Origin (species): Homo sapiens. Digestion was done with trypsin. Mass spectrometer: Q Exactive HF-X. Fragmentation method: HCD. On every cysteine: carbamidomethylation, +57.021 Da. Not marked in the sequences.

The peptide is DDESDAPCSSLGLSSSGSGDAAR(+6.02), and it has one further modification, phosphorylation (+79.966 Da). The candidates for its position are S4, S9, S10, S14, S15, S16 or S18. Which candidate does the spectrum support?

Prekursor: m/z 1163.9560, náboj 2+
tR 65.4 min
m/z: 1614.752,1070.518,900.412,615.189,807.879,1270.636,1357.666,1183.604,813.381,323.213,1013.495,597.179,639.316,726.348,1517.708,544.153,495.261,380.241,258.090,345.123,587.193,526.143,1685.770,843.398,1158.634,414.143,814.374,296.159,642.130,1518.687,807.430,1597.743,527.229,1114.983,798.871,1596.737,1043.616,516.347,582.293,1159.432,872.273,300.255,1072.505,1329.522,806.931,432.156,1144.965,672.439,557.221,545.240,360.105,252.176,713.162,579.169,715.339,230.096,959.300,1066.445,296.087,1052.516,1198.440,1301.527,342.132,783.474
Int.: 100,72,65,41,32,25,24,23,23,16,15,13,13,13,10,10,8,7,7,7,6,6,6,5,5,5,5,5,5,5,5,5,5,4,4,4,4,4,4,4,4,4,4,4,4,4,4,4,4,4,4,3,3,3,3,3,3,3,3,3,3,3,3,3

Site: S4. Peptide: DDES(+79.97)DAPCSSLGLSSSGSGDAAR(+6.02). Judged by y17²⁺ at 807.879, y15 at 1357.666 and y17 at 1614.752, the fit is to S4 and not to S9. For y17²⁺ at 807.879, y14 at 1270.636 and y17 at 1614.752, S4 gives a match and placement on S10 gives none. S4 accounts for y10 at 900.412, y12 at 1070.518 and y17 at 1614.752, which S14 cannot do.

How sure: 0.99
Ions assigned: 230.096 = PC-CO internal | 252.176 = y2 | 258.090 = PC internal | 323.213 = y3 | 345.123 = PCS internal | 360.105 = b3 | 432.156 = PCSS internal | 495.261 = y5 | 544.153 = b5-H3PO4 | 545.240 = PCSSL internal | 582.293 = y6 | 615.189 = b6-H3PO4 | 639.316 = y7 | 642.130 = b5 | 713.162 = b6 | 726.348 = y8 | 798.871 = y17-H2O²⁺ | 807.879 = y17²⁺ | 813.381 = y9 | 843.398 = y18²⁺ | 872.273 = b8-H3PO4 | 900.412 = y10 | 959.300 = b9-H3PO4 | 1013.495 = y11 | 1052.516 = y12-H2O | 1070.518 = y12 | 1159.432 = b11-H3PO4 | 1183.604 = y13 | 1270.636 = y14 | 1329.522 = b13-H3PO4 | 1357.666 = y15 | 1517.708 = y16 | 1596.737 = y17-H2O | 1597.743 = y17-H2O 13C | 1614.752 = y17